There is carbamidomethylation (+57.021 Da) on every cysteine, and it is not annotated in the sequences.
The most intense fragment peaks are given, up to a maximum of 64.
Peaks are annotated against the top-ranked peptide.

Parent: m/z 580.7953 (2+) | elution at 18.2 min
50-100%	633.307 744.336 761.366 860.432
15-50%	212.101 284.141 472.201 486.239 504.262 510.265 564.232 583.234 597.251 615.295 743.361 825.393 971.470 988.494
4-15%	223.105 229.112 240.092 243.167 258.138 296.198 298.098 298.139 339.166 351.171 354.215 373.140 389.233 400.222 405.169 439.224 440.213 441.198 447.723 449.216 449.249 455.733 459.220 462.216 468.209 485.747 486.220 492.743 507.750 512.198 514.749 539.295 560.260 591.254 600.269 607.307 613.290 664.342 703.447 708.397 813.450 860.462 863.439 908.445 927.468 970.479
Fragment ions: y3 +LEK (389.233); y4 +D (504.262); y5 +E (633.307); y6 +Q (761.366); y7 +V (860.432); y8 +Q (988.494); b4 (400.222); y5-H2O (615.295); y6-H2O (743.361); y6-NH3 (744.336); y8-H2O (970.479); y8-NH3 (971.470); y8-H2O(2+) (485.747); y8-NH3(2+) (486.239); b5-H2O (510.265); int(VQED) (472.201); int(QEDL) (486.220)
Top candidate: ATQVQEDLEK
Certainty: very high
Modifications: none
Elemental formula: C48H81N13O20
Share of listed intensity explained: 54%
Bonds covered: 6 of 9
Precursor neutral mass: 1159.576 Da
Order not shown by the fragments: A1-T2, L8-K10

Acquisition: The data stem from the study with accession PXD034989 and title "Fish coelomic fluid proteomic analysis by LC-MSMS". The enzyme used for digestion was trypsin. Data were collected on timsTOF Pro.